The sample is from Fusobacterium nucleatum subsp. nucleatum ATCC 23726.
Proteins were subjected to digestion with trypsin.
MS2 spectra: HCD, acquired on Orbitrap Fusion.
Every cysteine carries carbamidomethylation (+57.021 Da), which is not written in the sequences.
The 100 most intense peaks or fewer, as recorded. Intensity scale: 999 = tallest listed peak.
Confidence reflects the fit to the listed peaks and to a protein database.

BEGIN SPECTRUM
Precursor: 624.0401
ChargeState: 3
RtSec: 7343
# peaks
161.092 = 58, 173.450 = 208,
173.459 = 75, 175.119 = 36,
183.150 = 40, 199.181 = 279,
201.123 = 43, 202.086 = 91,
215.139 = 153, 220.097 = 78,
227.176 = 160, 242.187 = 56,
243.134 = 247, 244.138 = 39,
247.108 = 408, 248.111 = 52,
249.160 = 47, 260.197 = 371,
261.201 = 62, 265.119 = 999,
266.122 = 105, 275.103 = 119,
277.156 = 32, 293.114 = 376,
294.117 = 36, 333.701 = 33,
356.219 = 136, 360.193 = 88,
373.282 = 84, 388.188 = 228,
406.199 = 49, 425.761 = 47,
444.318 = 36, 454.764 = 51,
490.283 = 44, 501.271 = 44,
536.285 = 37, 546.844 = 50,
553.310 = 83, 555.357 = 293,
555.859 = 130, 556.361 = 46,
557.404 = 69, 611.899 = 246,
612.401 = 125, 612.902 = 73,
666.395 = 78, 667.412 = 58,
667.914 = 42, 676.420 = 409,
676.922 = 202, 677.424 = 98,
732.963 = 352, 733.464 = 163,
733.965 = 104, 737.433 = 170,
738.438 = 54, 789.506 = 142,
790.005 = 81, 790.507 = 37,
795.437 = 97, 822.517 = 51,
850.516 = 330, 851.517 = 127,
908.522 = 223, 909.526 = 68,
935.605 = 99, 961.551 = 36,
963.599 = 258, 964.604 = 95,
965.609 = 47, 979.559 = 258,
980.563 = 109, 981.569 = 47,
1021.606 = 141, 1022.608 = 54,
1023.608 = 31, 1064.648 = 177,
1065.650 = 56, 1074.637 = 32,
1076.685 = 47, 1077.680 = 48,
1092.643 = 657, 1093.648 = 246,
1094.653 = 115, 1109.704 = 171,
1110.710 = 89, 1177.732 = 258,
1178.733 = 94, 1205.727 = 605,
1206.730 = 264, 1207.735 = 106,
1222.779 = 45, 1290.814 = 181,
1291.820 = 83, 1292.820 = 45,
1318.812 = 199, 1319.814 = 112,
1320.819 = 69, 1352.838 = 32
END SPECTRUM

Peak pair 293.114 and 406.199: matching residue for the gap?
Gap 113.085: leucine or isoleucine (L/I), residue mass 113.084.

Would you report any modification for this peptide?
No, none to report.

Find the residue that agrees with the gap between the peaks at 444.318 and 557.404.
The distance between the peaks is 113.086, which fits the residue mass of leucine or isoleucine (L/I), 113.084.

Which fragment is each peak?
* 242.187 = y2-H2O
* 260.197 = y2
* 261.201 = y2 isotope
* 265.119 = a2
* 266.122 = a2 isotope
* 275.103 = b2-H2O
* 293.114 = b2
* 294.117 = b2 isotope
* 356.219 = internal LLE
* 373.282 = y3
* 388.188 = b3-H2O
* 406.199 = b3
* 444.318 = y4
* 501.271 = b4-H2O
* 546.844 = y10-NH3++
* 553.310 = internal PLRAD
* 555.357 = y10++
* 555.859 = y10++ isotope
* 556.361 = y10++ 2nd isotope
* 557.404 = y5
* 611.899 = y11++
* 612.401 = y11++ isotope
* 612.902 = y11++ 2nd isotope
* 666.395 = internal PLRADI
* 667.412 = y12-H2O++
* 667.914 = y12-H2O++ isotope
* 676.420 = y12++
* 676.922 = y12++ isotope
* 677.424 = y12++ 2nd isotope
* 732.963 = y13++
* 733.464 = y13++ isotope
* 733.965 = y13++ 2nd isotope
* 789.506 = y14++
* 790.005 = y14++ isotope
* 790.507 = y14++ 2nd isotope
* 1109.704 = y10
* 1110.710 = y10 isotope

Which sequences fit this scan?
EYLLELPLRADIALIK, probability 0.99